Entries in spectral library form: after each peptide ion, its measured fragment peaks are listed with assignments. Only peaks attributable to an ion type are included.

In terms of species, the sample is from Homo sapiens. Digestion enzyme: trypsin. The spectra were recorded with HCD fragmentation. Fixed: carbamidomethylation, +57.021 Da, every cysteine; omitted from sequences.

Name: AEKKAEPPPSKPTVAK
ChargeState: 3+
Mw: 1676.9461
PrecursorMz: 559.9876
msms:
  129.102: 39  # y1-H2O
  147.113: 7  # y1
  173.092: 22  # a2
  201.087: 7  # b2
  313.186: 5  # internal PSK
  329.184: 5  # b3
  377.707: 10  # b7^2+
  426.236: 30  # b8^2+
  457.275: 9  # b4
  462.779: 27  # y9^2+
  493.295: 7  # y14^3+
  493.630: 9  # y14^3+ isotope
  502.302: 6  # y10-H2O^2+
  507.292: 8  # internal PPPSK
  511.304: 100  # y10^2+
  515.319: 28  # y5
  553.989: 5  # p-H2O^3+
  554.317: 7  # p-NH3^3+
  657.355: 37  # b6
  675.389: 19  # y13^2+
  730.443: 18  # y7
  754.402: 6  # b7
  827.495: 54  # y8
  924.556: 17  # y9
  1021.610: 6  # y10
Confidence in the match: secure, 99%